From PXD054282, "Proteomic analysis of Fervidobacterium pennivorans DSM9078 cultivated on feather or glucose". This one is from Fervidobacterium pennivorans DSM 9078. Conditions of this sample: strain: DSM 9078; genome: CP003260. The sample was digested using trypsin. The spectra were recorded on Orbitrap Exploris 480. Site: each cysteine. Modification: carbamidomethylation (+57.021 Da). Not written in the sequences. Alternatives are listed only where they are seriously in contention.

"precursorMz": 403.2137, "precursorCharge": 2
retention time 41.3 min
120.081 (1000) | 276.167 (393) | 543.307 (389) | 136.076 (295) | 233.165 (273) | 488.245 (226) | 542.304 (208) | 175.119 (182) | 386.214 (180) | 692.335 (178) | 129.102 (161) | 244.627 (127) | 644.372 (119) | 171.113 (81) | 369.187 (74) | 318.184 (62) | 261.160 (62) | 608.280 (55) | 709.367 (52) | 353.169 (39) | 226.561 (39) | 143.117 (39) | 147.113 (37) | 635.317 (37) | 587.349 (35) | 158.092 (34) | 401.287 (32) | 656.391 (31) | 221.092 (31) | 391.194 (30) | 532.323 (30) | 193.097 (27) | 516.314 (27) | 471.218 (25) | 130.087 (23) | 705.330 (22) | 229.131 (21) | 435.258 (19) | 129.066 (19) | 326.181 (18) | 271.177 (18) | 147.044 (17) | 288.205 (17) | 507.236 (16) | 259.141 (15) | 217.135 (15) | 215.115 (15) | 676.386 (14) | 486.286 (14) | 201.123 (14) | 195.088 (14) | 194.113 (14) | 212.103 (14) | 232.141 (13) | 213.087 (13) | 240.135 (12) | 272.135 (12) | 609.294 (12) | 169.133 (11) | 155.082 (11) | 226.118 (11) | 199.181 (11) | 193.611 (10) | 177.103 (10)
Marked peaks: y(1) (175.119), y(2) (276.167), y(3) (391.194), y(4) (488.245), y(4) 2+ (244.627), y(5) (635.317), y(6) (692.335), b(2) (171.113), b(3) (318.184), y(1)-NH3 (158.092), y(2)-NH3 (259.141), y(4)-NH3 (471.218), a(2) (143.117), internal PD (213.087), F immonium (120.081)
Proposed peptides:
#1 LGFPDTR (confidence 99%)
PTMs: none; Mass error: -0.2 ppm; Explained intensity: 48%; Backbone bonds with an ion: 6 of 6; Specificity: one end was not made by the enzyme; Order taken from the database: none